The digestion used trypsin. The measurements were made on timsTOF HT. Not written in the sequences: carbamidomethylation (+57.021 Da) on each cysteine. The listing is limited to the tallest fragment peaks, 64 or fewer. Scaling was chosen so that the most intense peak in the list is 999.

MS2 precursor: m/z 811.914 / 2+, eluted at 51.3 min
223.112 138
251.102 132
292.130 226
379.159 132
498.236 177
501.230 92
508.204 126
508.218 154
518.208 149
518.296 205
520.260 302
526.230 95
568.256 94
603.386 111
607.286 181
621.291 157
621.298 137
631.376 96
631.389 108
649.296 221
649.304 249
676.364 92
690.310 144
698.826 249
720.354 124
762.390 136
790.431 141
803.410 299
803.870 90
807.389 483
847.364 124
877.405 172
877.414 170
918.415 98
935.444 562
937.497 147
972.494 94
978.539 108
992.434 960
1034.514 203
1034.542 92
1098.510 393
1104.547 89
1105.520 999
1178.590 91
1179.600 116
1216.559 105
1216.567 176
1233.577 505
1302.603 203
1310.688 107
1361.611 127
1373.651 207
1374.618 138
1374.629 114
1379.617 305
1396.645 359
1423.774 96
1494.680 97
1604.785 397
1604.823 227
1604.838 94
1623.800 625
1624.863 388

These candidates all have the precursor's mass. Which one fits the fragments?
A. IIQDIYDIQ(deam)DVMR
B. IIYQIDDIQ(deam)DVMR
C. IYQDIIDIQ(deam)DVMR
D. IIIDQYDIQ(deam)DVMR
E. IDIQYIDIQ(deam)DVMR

Answer: B
Match counts for b and y ions: 6 for A, 11 for B, 4 for C, 6 for D and 4 for E.

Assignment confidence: 99%
Ion assignments:
- y4, 520.260
- y5, 649.296
- y6, 762.390
- y7, 877.405
- y8, 992.434
- y9, 1105.520
- y10, 1233.577
- y11, 1396.645
- y11++, 698.826
- b4, 518.296
- b5, 631.376
- y10-NH3, 1216.559
- y11-NH3, 1379.617
- y11-NH3++, 690.310
- a5, 603.386
- prec-NH3++, 803.410